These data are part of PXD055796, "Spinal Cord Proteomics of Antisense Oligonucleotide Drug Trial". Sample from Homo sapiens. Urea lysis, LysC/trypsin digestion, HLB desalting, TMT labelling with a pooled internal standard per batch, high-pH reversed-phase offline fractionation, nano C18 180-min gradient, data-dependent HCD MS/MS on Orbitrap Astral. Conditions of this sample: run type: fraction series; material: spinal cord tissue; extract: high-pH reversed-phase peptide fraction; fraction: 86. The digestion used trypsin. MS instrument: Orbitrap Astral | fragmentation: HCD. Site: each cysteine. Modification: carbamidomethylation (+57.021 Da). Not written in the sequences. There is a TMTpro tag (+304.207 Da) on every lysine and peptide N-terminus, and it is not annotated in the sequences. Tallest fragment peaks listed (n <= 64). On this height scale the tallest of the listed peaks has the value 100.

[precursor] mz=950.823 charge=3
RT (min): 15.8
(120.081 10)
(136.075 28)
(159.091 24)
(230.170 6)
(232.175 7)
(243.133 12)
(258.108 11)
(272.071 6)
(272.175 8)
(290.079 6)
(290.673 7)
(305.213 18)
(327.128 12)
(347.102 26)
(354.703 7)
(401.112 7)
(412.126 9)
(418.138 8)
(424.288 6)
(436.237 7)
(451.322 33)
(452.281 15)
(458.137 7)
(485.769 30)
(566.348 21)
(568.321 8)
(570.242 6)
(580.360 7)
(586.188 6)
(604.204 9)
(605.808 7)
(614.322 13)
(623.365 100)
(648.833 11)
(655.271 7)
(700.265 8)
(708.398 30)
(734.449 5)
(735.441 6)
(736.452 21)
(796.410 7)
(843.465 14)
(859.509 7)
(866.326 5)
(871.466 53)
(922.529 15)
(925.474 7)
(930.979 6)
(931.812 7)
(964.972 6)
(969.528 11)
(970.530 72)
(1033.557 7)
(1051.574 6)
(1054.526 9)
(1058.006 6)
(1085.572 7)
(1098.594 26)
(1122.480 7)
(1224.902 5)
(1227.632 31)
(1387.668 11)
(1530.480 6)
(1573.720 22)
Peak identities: 120.081 = F immonium, 136.075 = Y immonium, 159.091 = W immonium, 243.133 = internal-LE, 258.108 = internal-QE, 272.071 = internal-EC-H2O, 290.079 = internal-EC, 305.213 = intact tag, 347.102 = internal-CAD, 418.138 = internal-QEC, 424.288 = a1, 451.322 = y1, 452.281 = b1, 566.348 = y2, 623.365 = y3, 708.398 = b3, 736.452 = y4, 843.465 = a4, 871.466 = b4, 922.529 = y5, 970.530 = b5, 1033.557 = y6-H2O, 1051.574 = y6, 1098.594 = b6, 1227.632 = b7, 1387.668 = b8, 1573.720 = b10
Peptide: FQQYVQECADILEWIGDK 99%
Modified residues: only the fixed ones
Molecular formula: C117[13C]14H198N26[15N]4O38S
Explained intensity: 68%
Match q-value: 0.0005
Protein: Spectrin alpha chain, erythrocytic 1 (SPTA1, P02549)
Residues: 160-177
Precursor neutral mass: 2849.447 Da